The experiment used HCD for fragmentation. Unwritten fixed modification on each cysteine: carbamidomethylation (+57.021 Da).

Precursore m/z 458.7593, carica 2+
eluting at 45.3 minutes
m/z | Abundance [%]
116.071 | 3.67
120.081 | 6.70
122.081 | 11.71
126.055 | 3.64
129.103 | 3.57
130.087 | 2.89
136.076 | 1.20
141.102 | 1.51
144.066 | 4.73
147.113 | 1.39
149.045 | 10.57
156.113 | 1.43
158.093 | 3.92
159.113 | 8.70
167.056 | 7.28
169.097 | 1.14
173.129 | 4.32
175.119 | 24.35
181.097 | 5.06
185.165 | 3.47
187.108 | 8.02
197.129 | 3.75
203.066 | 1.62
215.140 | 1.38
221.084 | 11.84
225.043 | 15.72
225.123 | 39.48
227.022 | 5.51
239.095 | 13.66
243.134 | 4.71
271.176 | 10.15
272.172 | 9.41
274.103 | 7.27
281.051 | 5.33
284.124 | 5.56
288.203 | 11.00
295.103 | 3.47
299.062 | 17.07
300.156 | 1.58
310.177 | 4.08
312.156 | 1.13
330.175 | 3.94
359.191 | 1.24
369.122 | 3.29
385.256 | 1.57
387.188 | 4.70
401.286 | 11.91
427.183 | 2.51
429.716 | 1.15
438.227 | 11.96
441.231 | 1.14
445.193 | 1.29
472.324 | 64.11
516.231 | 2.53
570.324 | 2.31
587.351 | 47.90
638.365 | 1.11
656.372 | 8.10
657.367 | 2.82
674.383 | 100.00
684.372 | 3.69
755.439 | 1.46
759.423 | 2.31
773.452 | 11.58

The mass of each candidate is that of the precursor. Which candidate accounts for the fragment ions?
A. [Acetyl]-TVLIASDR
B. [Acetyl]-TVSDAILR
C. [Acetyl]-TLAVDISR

[Acetyl]-TVSDAILR, option B.

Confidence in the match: 0.99
Peak assignments: 116.071: a1 | 144.066: b1 | 158.093: y1-17 | 159.113: int. VS-28 | 169.097: int. VS-18 | 175.119: y1 | 187.108: int. VS | 203.066: int. SD | 215.140: a2 | 225.123: b2-18 | 243.134: b2 | 271.176: y2-17 | 274.103: int. SDA | 288.203: y2 | 300.156: int. DAI | 312.156: b3-18 | 387.188: int. SDAI | 401.286: y3 | 427.183: b4-18 | 445.193: b4 | 472.324: y4 | 516.231: b5 | 570.324: y5-17 | 587.351: y5 | 656.372: y6-18 | 674.383: y6 | 755.439: y7-18 | 773.452: y7